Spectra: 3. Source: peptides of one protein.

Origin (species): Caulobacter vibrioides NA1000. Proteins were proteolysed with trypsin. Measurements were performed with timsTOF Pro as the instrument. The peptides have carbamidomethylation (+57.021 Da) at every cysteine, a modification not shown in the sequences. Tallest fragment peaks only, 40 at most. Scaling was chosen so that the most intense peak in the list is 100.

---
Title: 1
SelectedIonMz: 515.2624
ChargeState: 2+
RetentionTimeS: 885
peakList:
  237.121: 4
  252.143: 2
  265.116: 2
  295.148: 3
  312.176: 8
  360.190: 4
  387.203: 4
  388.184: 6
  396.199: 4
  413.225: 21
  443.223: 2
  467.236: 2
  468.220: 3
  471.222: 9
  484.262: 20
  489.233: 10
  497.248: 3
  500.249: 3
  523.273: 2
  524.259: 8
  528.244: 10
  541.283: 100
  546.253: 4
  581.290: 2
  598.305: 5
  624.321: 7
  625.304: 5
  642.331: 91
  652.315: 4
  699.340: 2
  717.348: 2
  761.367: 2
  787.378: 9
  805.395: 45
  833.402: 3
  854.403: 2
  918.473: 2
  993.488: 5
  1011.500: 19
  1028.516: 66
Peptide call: (pyro)-QLYTGATHR
P(correct): 0.90
Fragment matches: internal YT-CO 237.121; internal YT 265.116; y2-NH3 295.148; y2 312.176; a3 360.190; b3 388.184; y3-NH3 396.199; y3 413.225; y4-NH3 467.236; b4-H2O 471.222; y4 484.262; b4 489.233; y5-H2O 523.273; y5-NH3 524.259; b5-H2O 528.244; y5 541.283; b5 546.253; y6-H2O 624.321; y6-NH3 625.304; y6 642.331; y7-H2O 787.378; y7 805.395; y8 918.473

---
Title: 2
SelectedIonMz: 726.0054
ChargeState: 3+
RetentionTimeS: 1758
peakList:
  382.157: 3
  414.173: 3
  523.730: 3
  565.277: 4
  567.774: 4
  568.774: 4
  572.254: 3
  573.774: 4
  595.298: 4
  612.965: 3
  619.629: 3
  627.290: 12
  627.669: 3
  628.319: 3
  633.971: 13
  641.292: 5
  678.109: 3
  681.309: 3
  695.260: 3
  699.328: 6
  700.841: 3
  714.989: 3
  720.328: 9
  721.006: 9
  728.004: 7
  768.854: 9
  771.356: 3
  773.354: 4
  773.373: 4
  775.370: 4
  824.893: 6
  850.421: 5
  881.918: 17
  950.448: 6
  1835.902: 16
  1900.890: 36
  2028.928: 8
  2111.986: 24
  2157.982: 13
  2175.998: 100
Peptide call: FEHNITYHTM(ox)LHAQFDR
P(correct): 0.99
Fragment matches: b3 414.173; y4 565.277; y9^2 567.774; b9^2 572.254; y10-H2O^2 627.290; y15^3 633.971; b5 641.292; parent-NH3^3 720.328; y6 773.373; y13^2 824.893; y14^2 881.918; y15^2 950.448; y16 2028.928; parent 2175.998

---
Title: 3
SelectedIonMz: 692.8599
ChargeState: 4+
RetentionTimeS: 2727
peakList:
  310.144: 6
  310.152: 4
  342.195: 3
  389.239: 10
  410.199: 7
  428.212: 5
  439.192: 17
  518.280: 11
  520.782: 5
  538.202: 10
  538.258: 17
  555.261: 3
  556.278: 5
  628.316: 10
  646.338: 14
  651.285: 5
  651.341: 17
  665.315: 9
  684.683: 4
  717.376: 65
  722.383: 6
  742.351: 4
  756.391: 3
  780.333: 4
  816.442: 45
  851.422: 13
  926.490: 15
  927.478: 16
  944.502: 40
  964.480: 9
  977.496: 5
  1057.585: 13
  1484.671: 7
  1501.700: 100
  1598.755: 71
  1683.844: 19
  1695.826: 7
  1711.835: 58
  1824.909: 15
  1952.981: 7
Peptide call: TAHEVLAELGHNNDPLLQVAQELEK
P(correct): 0.99
Fragment matches: b3 310.152; y3 389.239; internal VAQE 428.212; b4 439.192; y4 518.280; y9-NH3^2 520.782; b5 538.258; y5 646.338; b6 651.341; b19^3 684.683; y6 717.376; b7 722.383; b14-H2O^2 742.351; y7 816.442; b8 851.422; y8-H2O 926.490; y8-NH3 927.478; y8 944.502; y9 1057.585; b14-NH3 1484.671; b14 1501.700; b15 1598.755; a16 1683.844; b16 1711.835; b17 1824.909; b18 1952.981

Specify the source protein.
Citrate synthase (CCNA_01983, A0A0H3C985).

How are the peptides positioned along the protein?
FEHNITYHTMLHAQFDR (103-119), TAHEVLAELGHNNDPLLQVAQELEK (319-343), QLYTGATHR (410-418).

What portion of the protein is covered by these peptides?
They cover 12% of the protein, 51 of its 426 residues.